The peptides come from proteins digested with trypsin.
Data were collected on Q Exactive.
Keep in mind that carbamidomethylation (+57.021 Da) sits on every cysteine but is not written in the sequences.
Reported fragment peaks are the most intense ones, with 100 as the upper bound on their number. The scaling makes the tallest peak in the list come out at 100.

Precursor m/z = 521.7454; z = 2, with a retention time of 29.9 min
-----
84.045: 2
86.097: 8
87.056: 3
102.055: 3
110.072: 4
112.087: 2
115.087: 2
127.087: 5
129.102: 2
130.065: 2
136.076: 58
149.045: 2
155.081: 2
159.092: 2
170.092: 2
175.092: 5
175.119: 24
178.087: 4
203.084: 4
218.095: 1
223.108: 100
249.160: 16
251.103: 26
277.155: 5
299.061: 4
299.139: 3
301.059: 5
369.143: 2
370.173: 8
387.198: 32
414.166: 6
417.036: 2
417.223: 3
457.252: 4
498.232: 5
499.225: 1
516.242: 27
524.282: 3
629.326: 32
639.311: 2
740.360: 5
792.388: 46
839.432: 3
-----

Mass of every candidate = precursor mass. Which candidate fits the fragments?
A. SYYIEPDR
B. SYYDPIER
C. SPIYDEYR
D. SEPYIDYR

A, sequence SYYIEPDR. For the b and y ions, the match counts are 7 for A, 5 for B, 1 for C and 1 for D.

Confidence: confident
Peaks accounted for: [(84.045, "E-H2O immonium"), (86.097, "L/I immonium"), (102.055, "E immonium"), (112.087, "R-NH3 immonium"), (136.076, "Y immonium"), (175.119, "y1"), (223.108, "a2"), (249.160, "int. YI-CO"), (251.103, "b2"), (277.155, "int. YI"), (370.173, "y3-NH3"), (387.198, "y3"), (414.166, "b3"), (498.232, "y4-H2O"), (516.242, "y4"), (629.326, "y5"), (792.388, "y6")]